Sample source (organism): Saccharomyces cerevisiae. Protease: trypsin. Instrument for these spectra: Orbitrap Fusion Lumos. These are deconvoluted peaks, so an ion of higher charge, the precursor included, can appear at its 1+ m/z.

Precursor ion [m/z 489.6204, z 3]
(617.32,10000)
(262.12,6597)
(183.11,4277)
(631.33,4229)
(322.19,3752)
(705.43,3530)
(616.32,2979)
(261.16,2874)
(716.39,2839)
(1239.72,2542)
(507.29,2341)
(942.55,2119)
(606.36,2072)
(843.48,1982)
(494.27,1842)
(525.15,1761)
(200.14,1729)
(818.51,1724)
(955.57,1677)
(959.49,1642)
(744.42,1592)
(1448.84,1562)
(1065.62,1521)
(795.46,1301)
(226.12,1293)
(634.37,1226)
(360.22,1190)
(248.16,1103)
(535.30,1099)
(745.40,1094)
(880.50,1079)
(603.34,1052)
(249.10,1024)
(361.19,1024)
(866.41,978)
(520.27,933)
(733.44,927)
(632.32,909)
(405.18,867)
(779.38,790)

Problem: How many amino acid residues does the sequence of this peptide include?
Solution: 13 residues long.

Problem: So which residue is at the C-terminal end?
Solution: K (lysine).

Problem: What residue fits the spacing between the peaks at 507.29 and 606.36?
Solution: The spacing comes out at 99.07. That corresponds to valine (V), residue mass 99.07.

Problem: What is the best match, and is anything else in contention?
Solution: QVGVQHIVVFVNK
Estimated confidence: 99%

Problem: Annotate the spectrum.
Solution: 200.14 = a2, 261.16 = y2, 360.22 = y3, 361.19 = int(FVN), 494.27 = b5-18, 507.29 = y4, 606.36 = y5, 631.33 = b6-18, 632.32 = b6-17, 705.43 = y6, 744.42 = b7-18, 745.40 = b7-17, 818.51 = y7, 843.48 = b8-18, 942.55 = b9-18, 955.57 = y8, 1239.72 = y11

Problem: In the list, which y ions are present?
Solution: y2, y3, y4, y5, y6, y7, y8 and y11.